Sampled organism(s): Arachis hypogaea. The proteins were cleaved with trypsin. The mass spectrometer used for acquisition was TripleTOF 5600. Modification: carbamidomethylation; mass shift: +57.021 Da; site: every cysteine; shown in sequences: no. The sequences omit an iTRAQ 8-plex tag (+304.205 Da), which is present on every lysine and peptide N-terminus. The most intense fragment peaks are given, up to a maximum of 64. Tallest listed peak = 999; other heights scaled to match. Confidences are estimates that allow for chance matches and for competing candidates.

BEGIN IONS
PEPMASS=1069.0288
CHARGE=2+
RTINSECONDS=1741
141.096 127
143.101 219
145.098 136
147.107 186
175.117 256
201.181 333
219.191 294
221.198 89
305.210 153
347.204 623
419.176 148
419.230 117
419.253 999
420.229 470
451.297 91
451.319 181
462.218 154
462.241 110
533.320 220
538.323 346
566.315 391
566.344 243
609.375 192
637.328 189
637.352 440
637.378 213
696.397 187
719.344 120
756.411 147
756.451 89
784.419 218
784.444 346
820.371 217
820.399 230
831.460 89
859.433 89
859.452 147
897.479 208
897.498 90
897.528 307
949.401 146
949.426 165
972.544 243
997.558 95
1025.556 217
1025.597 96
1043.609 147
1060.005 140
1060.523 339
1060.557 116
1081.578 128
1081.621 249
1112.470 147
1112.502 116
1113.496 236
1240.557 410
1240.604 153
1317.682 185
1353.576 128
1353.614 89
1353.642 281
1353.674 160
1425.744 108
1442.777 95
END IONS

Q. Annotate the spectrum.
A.
b1	419.253
y3	347.204
b3	637.352
y10	1240.557
b2	566.315
a2	538.323
precursor-NH3++	1060.523
b5	897.528
y1	175.117
b4	784.419
y7	820.371
b6	1025.556
a3	609.375
b8	1317.682
y8	949.426
y4	462.218
cleaved tag	305.210
y9	1112.470
precursor-H2O++	1060.005
y6	719.344
y11	1353.614

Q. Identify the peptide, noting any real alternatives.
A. NFAFIQYETQEDATR
Match confidence: 0.99

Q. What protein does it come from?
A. RRM domain-containing protein (Ahy_A02g005185, A0A445E5Y0), residues 119 to 133 (shared; other genes: 1).

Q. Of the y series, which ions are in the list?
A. y1, y3, y4, y6, y7, y8, y9, y10 and y11.

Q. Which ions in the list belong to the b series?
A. b1, b2, b3, b4, b5, b6 and b8.